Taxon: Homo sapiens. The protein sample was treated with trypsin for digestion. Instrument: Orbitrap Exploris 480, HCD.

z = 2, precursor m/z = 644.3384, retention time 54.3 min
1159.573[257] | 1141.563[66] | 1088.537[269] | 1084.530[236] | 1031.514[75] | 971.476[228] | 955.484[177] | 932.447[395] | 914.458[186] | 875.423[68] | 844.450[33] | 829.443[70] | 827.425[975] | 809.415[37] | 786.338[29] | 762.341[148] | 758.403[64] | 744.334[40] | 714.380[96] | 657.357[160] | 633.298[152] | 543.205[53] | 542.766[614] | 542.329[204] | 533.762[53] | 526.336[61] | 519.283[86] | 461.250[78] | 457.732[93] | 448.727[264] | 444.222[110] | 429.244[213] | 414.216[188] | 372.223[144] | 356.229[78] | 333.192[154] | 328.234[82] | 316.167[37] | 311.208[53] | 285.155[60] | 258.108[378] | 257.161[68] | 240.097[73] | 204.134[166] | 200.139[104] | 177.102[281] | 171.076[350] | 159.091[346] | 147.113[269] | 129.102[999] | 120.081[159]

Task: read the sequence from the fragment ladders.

In neutral form, the 2+ precursor at m/z 644.3384 has a mass of 1286.662 Da.

y fragments, read from the C-terminus, starting with one water and one proton (19.018):
y1 147.113: +128.095 = K
y2 333.192: +186.079 = W
y3 461.250: +128.058 = Q
y5 633.298: +172.048 = a gap that could be D + G
y6 762.341: +129.043 = E
y7 875.423: +113.082 = L/I
y8 932.447: +57.024 = G
y9 1031.514: +99.067 = V
y10 1088.537: +57.023 = G
y11 1159.573: +71.036 = A
Gap between the last y ion and the whole peptide (MH+): 128.10 = K

With a proton (1.007) as the starting point, the b ladder from the N-terminus reads:
b2 200.139: +199.132 = a gap that could be A + K
b3 257.161: +57.022 = G
b4 356.229: +99.068 = V
b6 526.336: +170.107 = a gap that could be A + V, or G + L/I
b ion 827.425: +301.089 = a gap that could be D + W
b ion 955.484: +128.059 = Q
b ion 1141.563: +186.079 = W
Gap from the last b ion to MH+ - H2O: 128.10 = K

That gives KAGVGLE[172.048 Da]QWK; these steps do not settle the rest. Each L may be isoleucine.

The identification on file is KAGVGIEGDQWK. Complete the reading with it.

GD accounts for the 172.048 gap (calc. 172.048).
Whole peptide: calculated 1286.662 Da, measured 1286.662.

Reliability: 0.99
Assignments:
y1-18	129.102
y1	147.113
immonium W	159.091
b2	200.139
b3	257.161
internal AGVG	285.155
y2-17	316.167
a4	328.234
y2	333.192
b4	356.229
b9^2+	414.216
y3-17	444.222
y3	461.250
b6	526.336
y5	633.298
y6-18	744.334
y6	762.341
b9-18	809.415
b9	827.425
y7	875.423
y8	932.447
b10	955.484
y9	1031.514
y10	1088.537
b11	1141.563
y11	1159.573